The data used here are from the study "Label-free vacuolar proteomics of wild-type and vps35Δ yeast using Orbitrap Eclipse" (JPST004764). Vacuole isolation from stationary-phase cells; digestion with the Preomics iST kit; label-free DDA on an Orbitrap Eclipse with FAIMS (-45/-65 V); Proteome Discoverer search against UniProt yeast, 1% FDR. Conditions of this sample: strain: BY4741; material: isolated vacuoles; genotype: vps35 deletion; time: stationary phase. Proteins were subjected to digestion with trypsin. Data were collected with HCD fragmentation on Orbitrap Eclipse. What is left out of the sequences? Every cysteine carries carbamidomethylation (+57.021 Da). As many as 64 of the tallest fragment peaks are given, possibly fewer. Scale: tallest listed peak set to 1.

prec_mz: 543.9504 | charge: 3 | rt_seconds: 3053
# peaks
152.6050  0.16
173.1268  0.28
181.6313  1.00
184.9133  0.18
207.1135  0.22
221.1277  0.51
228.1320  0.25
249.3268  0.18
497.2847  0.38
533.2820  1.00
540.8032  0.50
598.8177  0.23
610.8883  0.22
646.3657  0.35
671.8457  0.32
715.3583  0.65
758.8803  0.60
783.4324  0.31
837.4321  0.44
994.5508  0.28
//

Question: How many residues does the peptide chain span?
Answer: The peptide is 14 residues long.

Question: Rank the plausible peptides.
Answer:
1. LSSFDSPLHLPNFR, very high, 99%

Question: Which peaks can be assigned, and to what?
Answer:
y4 533.28
y5 +L 646.37
y6 +H 783.43
y8++ +PL 497.28
y9++ +S 540.80
y11++ +FD 671.85
y12++ +S 715.36
y13++ +S 758.88
a2 173.13